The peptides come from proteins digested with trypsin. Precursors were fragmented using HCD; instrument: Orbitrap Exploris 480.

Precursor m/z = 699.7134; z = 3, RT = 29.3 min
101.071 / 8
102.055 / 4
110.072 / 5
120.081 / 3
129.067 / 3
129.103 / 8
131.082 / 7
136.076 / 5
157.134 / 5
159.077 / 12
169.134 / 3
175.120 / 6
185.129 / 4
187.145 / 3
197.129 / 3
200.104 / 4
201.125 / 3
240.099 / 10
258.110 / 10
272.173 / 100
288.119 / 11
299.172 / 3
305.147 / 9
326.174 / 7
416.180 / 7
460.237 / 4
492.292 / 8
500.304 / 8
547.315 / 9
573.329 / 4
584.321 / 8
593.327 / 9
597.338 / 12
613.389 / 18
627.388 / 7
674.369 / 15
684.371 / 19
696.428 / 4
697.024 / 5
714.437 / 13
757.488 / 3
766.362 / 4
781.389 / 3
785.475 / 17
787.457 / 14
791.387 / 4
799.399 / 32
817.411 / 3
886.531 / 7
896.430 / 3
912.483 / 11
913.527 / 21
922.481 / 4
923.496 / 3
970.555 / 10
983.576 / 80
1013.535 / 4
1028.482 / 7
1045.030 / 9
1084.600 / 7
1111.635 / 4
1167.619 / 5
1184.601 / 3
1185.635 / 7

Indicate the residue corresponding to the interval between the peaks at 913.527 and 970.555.
The match is glycine (G): gap 57.028, residue mass 57.021.

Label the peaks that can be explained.
101.071 = immonium Q, 175.120 = y1, 200.104 = int(AQ), 272.173 = y2, 299.172 = y5 2+, 326.174 = int(PLD), 500.304 = b4, 584.321 = b11-H2O 2+, 593.327 = b11 2+, 597.338 = y5, 613.389 = b5, 684.371 = y6, 696.428 = b6-H2O, 714.437 = b6, 781.389 = y7-H2O, 785.475 = b7, 799.399 = y7, 912.483 = y8, 913.527 = b8, 970.555 = b9, 1013.535 = y9, 1084.600 = b10, 1184.601 = y11

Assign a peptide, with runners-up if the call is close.
MRIVITAQGNTLDSPLDPR (high)

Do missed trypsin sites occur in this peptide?
1 left uncut: after R2.

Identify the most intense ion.
The signal at m/z 272.173 corresponds to y2, namely the last 2 residues (PR), charge 1+.

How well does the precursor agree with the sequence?
Error in ppm: +6.5 (calculated m/z 699.7089).

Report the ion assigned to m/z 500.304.
Ion b4 is the peak at m/z 500.304: the first 4 residues (MRIV), charge 1+.